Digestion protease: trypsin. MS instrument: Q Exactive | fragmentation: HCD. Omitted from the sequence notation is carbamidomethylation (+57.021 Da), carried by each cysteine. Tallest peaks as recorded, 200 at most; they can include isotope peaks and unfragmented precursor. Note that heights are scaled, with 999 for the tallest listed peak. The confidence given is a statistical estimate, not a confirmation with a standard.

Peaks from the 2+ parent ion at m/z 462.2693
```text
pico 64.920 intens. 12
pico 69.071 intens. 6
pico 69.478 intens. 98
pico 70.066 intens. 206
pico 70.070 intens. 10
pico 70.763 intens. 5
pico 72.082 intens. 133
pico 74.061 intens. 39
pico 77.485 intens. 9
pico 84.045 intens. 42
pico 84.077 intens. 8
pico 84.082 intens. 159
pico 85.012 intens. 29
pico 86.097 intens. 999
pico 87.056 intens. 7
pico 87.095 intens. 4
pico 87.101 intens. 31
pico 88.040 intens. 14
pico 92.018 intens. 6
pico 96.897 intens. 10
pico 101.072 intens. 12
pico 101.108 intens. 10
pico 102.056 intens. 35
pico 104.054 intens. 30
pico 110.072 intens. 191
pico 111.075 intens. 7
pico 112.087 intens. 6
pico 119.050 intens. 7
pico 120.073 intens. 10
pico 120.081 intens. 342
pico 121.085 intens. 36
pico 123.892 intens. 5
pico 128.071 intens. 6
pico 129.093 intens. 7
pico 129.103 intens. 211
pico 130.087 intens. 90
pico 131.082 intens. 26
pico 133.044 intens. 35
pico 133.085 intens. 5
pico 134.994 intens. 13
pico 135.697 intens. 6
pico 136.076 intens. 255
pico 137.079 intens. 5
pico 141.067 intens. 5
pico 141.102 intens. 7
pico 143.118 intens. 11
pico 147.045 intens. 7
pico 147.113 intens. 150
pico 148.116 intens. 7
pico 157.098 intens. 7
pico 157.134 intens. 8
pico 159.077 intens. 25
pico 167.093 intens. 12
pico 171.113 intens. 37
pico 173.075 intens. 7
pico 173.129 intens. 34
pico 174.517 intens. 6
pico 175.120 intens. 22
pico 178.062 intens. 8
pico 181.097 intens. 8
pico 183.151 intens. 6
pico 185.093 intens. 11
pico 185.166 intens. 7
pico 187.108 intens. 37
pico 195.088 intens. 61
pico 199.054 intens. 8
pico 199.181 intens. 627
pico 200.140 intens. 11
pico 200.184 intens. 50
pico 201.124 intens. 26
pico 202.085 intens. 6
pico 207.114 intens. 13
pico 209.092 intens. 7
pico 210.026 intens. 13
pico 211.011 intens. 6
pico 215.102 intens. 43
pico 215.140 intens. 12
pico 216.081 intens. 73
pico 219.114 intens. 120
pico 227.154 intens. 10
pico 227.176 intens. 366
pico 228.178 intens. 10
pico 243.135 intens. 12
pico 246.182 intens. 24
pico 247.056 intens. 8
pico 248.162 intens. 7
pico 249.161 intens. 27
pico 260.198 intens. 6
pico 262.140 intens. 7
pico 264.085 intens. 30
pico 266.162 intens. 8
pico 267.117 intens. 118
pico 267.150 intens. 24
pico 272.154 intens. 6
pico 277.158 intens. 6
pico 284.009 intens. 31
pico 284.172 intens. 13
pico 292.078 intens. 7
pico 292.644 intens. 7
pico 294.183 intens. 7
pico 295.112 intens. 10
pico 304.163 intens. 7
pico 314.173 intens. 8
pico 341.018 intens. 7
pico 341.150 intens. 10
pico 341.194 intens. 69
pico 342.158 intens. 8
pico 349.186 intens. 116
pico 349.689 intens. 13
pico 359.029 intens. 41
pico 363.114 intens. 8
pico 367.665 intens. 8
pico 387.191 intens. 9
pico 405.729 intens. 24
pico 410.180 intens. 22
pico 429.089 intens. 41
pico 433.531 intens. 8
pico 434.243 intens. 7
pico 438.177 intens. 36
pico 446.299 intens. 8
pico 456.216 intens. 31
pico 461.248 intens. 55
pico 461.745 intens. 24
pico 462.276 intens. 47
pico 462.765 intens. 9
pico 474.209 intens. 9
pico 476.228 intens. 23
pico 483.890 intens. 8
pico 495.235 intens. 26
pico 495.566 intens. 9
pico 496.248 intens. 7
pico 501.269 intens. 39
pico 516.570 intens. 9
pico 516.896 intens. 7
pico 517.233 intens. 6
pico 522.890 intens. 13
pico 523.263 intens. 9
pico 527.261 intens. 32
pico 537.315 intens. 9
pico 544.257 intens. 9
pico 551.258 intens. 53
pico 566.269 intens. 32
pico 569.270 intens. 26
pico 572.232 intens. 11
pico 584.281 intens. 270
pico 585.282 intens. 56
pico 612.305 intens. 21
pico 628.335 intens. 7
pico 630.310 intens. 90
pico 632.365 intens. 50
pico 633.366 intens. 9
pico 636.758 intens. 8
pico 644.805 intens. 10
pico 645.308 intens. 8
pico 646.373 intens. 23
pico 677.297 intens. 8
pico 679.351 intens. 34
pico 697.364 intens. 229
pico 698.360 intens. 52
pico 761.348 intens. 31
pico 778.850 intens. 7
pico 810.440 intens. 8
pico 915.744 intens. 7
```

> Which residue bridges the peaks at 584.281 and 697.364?
Here the gap is 113.083, a match for leucine or isoleucine (L/I) with its residue mass of 113.084.

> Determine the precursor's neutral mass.
922.524 Da; that is (m/z − 1.00728) times 2.

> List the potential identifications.
LLIGADGHK (0.99)

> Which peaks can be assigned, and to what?
ion	m/z
imm K-NH3	84.082
imm L/I	86.097
imm L/I iso1	87.101
imm D	88.040
imm K	101.108
imm H	110.072
imm H iso1	111.075
y1-H2O	129.103
y1-NH3	130.087
internal-IG-CO	143.118
y1	147.113
y1 iso1	148.116
internal-GH-CO	167.093
internal-IG	171.113
internal-GH	195.088
a2	199.181
a2 iso1	200.184
b2	227.176
b2 iso1	228.178
y2-H2O	266.162
y2	284.172
y6++	292.644
y3	341.194
y7++	349.186
y7++ iso1	349.689
y8++	405.729
y5	527.261
y6-H2O	566.269
y6	584.281
y6 iso1	585.282
y7-H2O	679.351
y7	697.364

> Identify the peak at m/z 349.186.
You are looking at y7++ at m/z 349.186, which corresponds to the last 7 residues (IGADGHK), charge 2+.

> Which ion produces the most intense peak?
The annotation at m/z 86.097 is imm L/I, which stands for the immonium ion of leucine or isoleucine.